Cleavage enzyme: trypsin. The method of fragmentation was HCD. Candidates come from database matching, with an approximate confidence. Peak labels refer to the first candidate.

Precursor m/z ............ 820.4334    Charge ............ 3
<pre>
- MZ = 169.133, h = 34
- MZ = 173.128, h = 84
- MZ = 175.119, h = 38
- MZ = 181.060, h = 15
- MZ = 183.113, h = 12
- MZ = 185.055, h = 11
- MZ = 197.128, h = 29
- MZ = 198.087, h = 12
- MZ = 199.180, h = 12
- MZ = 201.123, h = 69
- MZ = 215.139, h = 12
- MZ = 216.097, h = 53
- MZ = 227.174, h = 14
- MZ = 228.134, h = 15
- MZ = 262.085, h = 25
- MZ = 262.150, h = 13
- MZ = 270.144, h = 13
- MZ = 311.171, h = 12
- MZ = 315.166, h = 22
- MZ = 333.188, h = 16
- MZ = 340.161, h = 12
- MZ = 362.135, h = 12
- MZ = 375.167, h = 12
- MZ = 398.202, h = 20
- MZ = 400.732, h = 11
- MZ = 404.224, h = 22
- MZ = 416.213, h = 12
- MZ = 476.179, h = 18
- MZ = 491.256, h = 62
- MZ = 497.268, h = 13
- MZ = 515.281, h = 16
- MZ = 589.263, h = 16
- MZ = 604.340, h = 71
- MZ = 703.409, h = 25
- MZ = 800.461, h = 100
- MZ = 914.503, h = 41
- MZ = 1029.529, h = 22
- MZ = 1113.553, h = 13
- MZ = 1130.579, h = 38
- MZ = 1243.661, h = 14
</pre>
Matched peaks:
  175.119 y1
  262.150 y2
  333.188 y3
  404.224 y4
  491.256 y5
  604.340 y6
  703.409 y7
  800.461 y8
  400.732 y8²⁺
  914.503 y9
  1029.529 y10
  1130.579 y11
  1243.661 y12
  201.123 b2
  416.213 b4
  515.281 b5
  1113.553 y11-NH3
  183.113 b2-H2O
  270.144 b3-H2O
  398.202 b4-H2O
  497.268 b5-H2O
  173.128 a2
  169.133 int PV-CO
  197.128 int PV
  198.087 int SQ-H2O
  199.180 int LL-CO
  215.139 int LT
  216.097 int SQ
  227.174 int LL
  228.134 int QV
  262.085 int NM[Oxidation]
  311.171 int NPV
  315.166 int SQV
  362.135 int M[Oxidation]VD
  375.167 int LNM[Oxidation]
  476.179 int NM[Oxidation]VD
Potential peptides: {"SLSQVLNM[Oxidation]VDLLTDNPVLSAASR": "99%"}
PTMs: oxidation on M8
Precursor error: +1.9 ppm
Share of listed intensity explained: 95%
Cleavages seen: 15 of 22
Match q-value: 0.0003
Order taken from the database: S1-L2, S3-Q4, L6-L11